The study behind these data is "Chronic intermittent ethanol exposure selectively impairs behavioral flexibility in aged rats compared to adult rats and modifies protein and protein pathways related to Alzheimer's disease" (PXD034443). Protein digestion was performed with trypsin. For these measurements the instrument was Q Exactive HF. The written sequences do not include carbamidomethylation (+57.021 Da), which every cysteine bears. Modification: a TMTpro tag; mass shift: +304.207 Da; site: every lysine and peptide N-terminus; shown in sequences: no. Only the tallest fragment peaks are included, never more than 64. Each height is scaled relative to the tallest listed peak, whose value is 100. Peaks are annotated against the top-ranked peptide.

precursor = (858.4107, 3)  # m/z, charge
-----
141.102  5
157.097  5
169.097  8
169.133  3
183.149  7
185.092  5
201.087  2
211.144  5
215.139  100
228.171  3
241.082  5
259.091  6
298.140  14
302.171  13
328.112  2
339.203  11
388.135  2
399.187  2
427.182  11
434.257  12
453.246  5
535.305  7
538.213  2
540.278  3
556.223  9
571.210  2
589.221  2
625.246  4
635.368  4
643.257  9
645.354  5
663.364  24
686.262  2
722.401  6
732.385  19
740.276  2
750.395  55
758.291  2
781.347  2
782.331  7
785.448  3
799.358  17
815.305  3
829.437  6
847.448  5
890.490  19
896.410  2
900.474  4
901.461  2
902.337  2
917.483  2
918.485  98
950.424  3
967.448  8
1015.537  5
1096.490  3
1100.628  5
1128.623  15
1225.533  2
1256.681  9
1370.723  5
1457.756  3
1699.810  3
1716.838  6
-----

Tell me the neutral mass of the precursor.
(m/z − 1.00728) × 3 = 2572.210 Da.

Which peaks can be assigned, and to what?
215.139  y2
918.485  b6
750.395  b4
663.364  b3
890.490  a6
732.385  b4-18
1128.623  b8
298.140  int. PAE
302.171  y3
434.257  b1
339.203  int. PLQ
427.182  int. PAEE
1256.681  b9
643.257  int. PAEEES
556.223  int. PAEEE
169.097  int. PA
535.305  b2
183.149  int. PL-28
722.401  a4
1716.838  b14
829.437  b5-18
259.091  int. EE
1100.628  a8
847.448  b5
185.092  int. SP
157.097  int. SP-28
241.082  int. EE-18
1370.723  b10
141.102  int. PA-28
211.144  int. PL
453.246  int. PLQN
645.354  b3-18
1015.537  b7
900.474  b6-18
635.368  a3
1699.810  b14-17
540.278  int. PLQNS
1457.756  b11
901.461  b6-17
388.135  int. EEE
201.087  int. AE

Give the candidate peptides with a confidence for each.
{"ETQSPAPLQNSSGDPAEEESPV": 0.99}